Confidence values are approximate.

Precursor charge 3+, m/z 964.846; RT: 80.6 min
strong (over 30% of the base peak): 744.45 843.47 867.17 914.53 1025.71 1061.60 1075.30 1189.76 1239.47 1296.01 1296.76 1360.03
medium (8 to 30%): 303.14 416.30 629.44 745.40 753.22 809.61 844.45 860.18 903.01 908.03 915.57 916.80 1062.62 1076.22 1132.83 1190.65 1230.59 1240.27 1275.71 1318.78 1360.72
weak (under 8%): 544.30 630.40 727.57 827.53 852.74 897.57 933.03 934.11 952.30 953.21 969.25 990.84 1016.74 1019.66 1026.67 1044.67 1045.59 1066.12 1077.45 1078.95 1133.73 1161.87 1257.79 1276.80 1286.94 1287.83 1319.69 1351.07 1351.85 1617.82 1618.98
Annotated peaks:
303.14 y2
416.30 y3
629.44 y5
744.45 y6
843.47 y7
914.53 y8
1061.60 y9
1275.71 y11
852.74 y14^2
1019.66 b10
1318.78 b13
753.22 b14^2
1617.82 b15
809.61 b15^2
867.17 b16^2
916.80 b17^2
1025.71 b19^2
1075.30 b20^2
1132.83 b21^2
1239.47 b23^2
1296.01 b24^2
1360.03 b25^2
897.57 y8-17
1044.67 y9-17
1257.79 y11-18
1016.74 b19-18^2
1066.12 b20-18^2
1189.76 b22^2 or b12
1230.59 b23-18^2 or b23-17^2
630.40 y5 13C
745.40 y6 13C
844.45 y7 13C
915.57 y8 13C
1045.59 y9-17 13C
1062.62 y9 13C
1276.80 y11 13C
1319.69 b13 13C
1618.98 b15 13C
ID: AGLLDVIHAEGIEWIDVFAVDNVLQR (confident, 99%)
Modified residues: none
Elemental formula: C132H206N34O39
Calculated mass: 2891.5181 Da
Bond coverage: 14 of 25
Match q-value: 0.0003
From protein: UDP-N-acetylglucosamine/UDP-N-acetylgalactosamine diphosphorylase (SAMN02745229_03252, A0A1M6BYT4)
Location: 216-241
Observed mass: 2891.516 Da

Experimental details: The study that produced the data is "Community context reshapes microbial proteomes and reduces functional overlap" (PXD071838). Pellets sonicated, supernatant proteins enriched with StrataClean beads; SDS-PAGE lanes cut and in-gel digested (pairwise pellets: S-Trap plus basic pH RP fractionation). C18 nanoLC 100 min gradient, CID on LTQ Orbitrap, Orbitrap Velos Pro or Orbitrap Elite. Proteolysis was carried out with trypsin. Which fragmentation method? CID. Fragment masses are of low resolution, good to about 0.5 m/z.